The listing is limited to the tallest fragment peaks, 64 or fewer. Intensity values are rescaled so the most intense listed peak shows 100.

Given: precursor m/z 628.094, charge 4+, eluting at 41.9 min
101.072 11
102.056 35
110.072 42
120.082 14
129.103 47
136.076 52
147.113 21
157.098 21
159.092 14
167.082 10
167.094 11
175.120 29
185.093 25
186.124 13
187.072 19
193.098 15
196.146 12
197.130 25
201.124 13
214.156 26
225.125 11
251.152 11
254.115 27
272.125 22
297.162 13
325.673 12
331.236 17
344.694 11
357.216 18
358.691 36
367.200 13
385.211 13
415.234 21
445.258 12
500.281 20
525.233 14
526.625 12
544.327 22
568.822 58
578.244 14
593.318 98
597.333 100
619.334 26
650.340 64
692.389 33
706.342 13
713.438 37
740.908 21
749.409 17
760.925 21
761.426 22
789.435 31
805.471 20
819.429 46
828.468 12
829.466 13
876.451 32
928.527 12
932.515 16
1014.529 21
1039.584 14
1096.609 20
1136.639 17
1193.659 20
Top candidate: IKLDGYELPSSLPPH[+57.0215]LVPPSHR (confidence 35%)
Measured neutral mass: 2508.347 Da
Ion assignments:
imm E	102.056
imm H	110.072
imm Y	136.076
int. PS-28	157.098
int. PS-18	167.082
y1	175.120
int. PS	185.093
int. VP	197.130
int. SL	201.124
int. PSS-18	254.115
int. PSS	272.125
y5^2	297.162
int. KLD	357.216
int. LPSS	385.211
y8^2	500.281
y14^3	526.625
y5	593.318
y10^2	597.333
y6	692.389
y13^2	740.908
y14^2	789.435
y7	805.471
b7	819.429
b8	932.515
y9	1096.609
y10	1193.659

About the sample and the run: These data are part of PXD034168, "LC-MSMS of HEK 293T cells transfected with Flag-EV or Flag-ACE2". Sample species: Homo sapiens. The sample: strain: HEK293T; material: cell lysate; genotype: Flag empty vector; treatment: bait: none (Flag empty vector control); extract: anti-FLAG M2 immunoprecipitation, whole gel lane. Digested with trypsin. These are HCD spectra acquired on Q Exactive HF.